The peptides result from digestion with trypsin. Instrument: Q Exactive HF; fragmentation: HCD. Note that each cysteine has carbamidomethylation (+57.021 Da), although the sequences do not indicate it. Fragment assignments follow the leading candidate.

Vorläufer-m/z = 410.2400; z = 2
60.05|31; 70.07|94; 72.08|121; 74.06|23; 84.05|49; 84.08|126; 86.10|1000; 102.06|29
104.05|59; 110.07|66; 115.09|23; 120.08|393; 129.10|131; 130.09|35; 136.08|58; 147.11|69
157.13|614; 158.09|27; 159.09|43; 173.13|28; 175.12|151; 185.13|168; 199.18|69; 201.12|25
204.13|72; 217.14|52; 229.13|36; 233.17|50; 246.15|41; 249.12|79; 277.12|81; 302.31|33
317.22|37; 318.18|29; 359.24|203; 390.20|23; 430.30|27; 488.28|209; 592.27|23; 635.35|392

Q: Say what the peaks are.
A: 86.10 immonium L/I | 157.13 a2 | 120.08 immonium F | 635.35 y5 | 488.28 y4 | 359.24 y3 | 185.13 b2 | 175.12 y1 | 277.12 int. FE | 249.12 int. FE-CO | 84.05 immonium E-H2O | 246.15 y2 | 229.13 y2-NH3 | 318.18 y5^2 | 102.06 immonium E | 158.09 y1-NH3 | 390.20 int. LFE

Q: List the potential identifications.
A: ALFELAR
How sure: 0.99

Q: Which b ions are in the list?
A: b2.

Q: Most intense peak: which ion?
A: The signal at m/z 86.10 is annotated immonium L/I: the immonium ion of leucine or isoleucine.

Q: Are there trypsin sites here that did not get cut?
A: Missed sites: 0.

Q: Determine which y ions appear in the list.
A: y1, y2, y3, y4 and y5.